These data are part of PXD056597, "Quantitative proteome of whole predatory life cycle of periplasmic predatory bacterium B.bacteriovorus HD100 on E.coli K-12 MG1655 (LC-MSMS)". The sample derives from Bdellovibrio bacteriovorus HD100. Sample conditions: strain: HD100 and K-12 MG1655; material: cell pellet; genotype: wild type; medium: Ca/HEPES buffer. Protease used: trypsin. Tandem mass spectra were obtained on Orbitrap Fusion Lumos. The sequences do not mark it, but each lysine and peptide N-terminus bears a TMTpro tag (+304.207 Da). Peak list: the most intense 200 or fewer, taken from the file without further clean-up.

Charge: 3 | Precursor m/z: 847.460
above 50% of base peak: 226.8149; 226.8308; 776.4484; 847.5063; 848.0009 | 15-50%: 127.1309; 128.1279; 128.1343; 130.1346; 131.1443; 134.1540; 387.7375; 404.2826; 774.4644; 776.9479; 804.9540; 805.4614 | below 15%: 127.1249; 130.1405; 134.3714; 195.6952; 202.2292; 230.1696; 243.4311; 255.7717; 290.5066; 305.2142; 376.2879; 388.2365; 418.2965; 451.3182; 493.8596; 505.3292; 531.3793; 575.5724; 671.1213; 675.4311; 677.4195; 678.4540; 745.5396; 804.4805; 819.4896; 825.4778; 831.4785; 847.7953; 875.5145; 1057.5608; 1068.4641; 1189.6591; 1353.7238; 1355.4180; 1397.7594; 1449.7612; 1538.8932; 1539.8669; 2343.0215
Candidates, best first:
1. ILFM[+15.9949]DEGQVVEQGPPEK, very strong, 99%
Chemical formula: C101[13C]14H184N22[15N]4O35S | Share of listed intensity explained: 32% | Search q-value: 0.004 | Measured neutral mass: 2539.358 Da | Residues whose order the peaks leave open: D5-V9, V10-Q12, P15-E16
What each peak is:
451.3182 → y1
677.4195 → y3
774.4644 → y4
387.7375 → y4++
831.4785 → y5
418.2965 → b1
531.3793 → b2
678.4540 → b3
825.4778 → b4
1353.7238 → b9
1397.7594 → y10-NH3
305.2142 → whole tag
127.1249 → reporter
127.1309 → reporter
128.1279 → reporter
128.1343 → reporter
130.1346 → reporter
130.1405 → reporter
131.1443 → reporter
134.1540 → reporter
388.2365 → y4++ isotope